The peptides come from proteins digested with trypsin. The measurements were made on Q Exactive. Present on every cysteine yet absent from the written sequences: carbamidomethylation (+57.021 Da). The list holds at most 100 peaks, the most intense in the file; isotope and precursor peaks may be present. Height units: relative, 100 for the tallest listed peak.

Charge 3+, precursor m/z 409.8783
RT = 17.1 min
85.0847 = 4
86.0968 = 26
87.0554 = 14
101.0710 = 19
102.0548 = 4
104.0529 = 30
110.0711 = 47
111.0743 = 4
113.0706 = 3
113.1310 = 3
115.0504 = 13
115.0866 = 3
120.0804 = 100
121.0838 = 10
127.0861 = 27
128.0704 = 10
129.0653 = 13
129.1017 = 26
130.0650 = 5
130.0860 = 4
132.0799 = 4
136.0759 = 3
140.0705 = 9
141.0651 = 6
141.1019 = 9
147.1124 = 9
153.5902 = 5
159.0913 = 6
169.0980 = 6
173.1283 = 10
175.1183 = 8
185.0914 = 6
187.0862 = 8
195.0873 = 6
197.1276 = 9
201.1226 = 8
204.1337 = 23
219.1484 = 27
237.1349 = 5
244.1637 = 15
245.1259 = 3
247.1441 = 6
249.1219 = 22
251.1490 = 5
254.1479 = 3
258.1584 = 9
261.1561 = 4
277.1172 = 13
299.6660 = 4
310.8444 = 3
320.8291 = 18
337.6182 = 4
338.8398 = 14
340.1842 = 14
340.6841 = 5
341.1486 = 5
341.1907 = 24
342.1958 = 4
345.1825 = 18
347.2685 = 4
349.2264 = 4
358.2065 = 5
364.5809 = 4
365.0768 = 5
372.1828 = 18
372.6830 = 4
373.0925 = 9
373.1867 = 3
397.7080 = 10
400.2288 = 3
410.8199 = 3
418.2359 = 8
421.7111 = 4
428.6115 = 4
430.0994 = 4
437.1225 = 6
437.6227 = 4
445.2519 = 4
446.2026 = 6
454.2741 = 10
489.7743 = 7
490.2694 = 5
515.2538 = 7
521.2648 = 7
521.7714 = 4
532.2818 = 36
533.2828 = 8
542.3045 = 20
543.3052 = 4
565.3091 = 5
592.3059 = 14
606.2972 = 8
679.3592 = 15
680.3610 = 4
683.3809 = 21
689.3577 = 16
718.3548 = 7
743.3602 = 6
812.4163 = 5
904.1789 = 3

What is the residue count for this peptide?
It has 12 residues.

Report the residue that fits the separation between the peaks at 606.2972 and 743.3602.
That is a gap of 137.0630, so it matches histidine (H) (residue mass 137.0589).

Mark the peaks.
175.1183 → y1 +R
606.2972 → y5
743.3602 → y6 +H
372.1828 → y6^2
421.7111 → y7^2 +V
115.0504 → b2 +GG
679.3592 → b8
340.1842 → b8^2
542.3045 → y5-CH4SO
87.0554 → a2
86.0968 → L/I immonium
101.0710 → Q immonium
104.0529 → M immonium
110.0711 → H immonium
111.0743 → H immonium M+1
340.6841 → b8^2 M+1
372.6830 → y6^2 M+1
373.1867 → y6^2 M+2
543.3052 → y5-CH4SO M+1
680.3610 → b8 M+1

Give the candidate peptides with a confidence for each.
GGASLVHGVQM(ox)R (99%)

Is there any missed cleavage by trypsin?
No missed cleavages.